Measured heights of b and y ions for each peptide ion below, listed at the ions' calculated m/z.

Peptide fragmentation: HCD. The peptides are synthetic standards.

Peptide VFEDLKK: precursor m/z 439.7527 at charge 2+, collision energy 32
<147.1128, 140> <y1>
<247.1441, 150> <b2>
<275.2078, 300> <y2>
<388.2918, 280> <y3>
<390.2185, 160> <y6^2+>
<503.3188, 250> <y4>
<632.3614, 800> <y5>
<779.4298, 1000> <y6>

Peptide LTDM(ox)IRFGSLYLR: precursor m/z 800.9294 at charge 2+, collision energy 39
<175.1190, 1000> <y1>
<215.1390, 136> <b2>
<288.2030, 121> <y2>
<330.1660, 167> <b3>
<451.2664, 45> <y3>
<477.2014, 30> <b4>
<506.2903, 91> <y8^2+>
<562.8324, 182> <y9^2+>
<564.3504, 76> <y4>
<636.3501, 76> <y10^2+>
<651.3824, 45> <y5>
<708.4039, 333> <y6>
<855.4723, 591> <y7>
<1037.5084, 45> <b9>
<1150.5925, 30> <b10>

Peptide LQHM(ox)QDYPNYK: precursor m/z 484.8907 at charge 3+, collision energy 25
<147.1128, 50> <y1>
<242.1499, 40> <b2>
<261.1396, 160> <y4^2+>
<263.6258, 20> <b4^2+>
<310.1761, 80> <y2>
<327.6550, 60> <b5^2+>
<342.6712, 40> <y5^2+>
<379.2088, 70> <b3>
<385.1685, 440> <b6^2+>
<424.2191, 60> <y3>
<464.2140, 20> <y7^2+>
<466.7002, 100> <b7^2+>
<515.2266, 10> <b8^2+>
<521.2719, 1000> <y4>
<526.2442, 30> <b4>
<537.7317, 70> <y8^2+>
<572.2480, 30> <b9^2+>
<606.2611, 320> <y9^2+>
<653.7797, 30> <b10^2+>
<654.3028, 40> <b5>
<670.2904, 210> <y10^2+>
<684.3351, 270> <y5>
<769.3298, 200> <b6>
<799.3621, 140> <y6>
<927.4207, 30> <y7>
<932.3931, 70> <b7>
<1074.4561, 20> <y8>